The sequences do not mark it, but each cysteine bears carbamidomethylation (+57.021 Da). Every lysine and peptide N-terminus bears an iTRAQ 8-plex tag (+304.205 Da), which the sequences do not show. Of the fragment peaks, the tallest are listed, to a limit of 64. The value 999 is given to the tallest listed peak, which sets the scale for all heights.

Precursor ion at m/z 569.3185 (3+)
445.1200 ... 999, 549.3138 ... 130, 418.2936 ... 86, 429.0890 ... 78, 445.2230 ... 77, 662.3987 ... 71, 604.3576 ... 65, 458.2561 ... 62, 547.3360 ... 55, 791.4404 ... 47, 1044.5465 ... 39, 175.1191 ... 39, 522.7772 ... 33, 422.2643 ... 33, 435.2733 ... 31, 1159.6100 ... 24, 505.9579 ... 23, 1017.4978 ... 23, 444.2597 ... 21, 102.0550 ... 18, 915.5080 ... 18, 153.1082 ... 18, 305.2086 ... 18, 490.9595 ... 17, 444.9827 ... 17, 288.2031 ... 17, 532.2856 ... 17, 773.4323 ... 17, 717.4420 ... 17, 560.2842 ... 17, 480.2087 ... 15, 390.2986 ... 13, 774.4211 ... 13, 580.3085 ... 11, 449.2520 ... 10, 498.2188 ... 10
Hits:
#1 LEGLT(-18.01)DEINFLR [45%]
#2 LEGLTD(-18.01)EINFLR [40%]
Measured neutral mass: 1704.934 Da
Ions assigned (best match):
445.1200 ... 999 n/a, 549.3138 ... 130 y4, 418.2936 ... 86 b1, 429.0890 ... 78 n/a, 445.2230 ... 77 y7-NH3++, 662.3987 ... 71 y5, 604.3576 ... 65 b3, 458.2561 ... 62 n/a, 547.3360 ... 55 b2, 791.4404 ... 47 y6, 1044.5465 ... 39 b7, 175.1191 ... 39 y1, 522.7772 ... 33 n/a, 422.2643 ... 33 n/a, 435.2733 ... 31 y3, 1159.6100 ... 24 y10, 505.9579 ... 23 n/a, 1017.4978 ... 23 n/a, 444.2597 ... 21 n/a, 102.0550 ... 18 imm(E), 915.5080 ... 18 b6, 153.1082 ... 18 n/a, 305.2086 ... 18 intact tag, 490.9595 ... 17 n/a, 444.9827 ... 17 n/a, 288.2031 ... 17 y2, 532.2856 ... 17 y4-NH3, 773.4323 ... 17 y6-H2O, 717.4420 ... 17 b4, 560.2842 ... 17 n/a, 480.2087 ... 15 n/a, 390.2986 ... 13 a1, 774.4211 ... 13 y6-NH3, 580.3085 ... 11 y10++, 449.2520 ... 10 n/a, 498.2188 ... 10 n/a

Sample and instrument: Source organism: Rattus rattus. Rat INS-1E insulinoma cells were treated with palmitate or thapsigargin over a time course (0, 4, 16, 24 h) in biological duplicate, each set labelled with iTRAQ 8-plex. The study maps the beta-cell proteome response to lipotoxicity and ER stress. Sample details: material: INS-1E insulinoma cells; strain: INS-1E. For digestion, trypsin was used. MS instrument: LTQ Orbitrap Velos | fragmentation: HCD.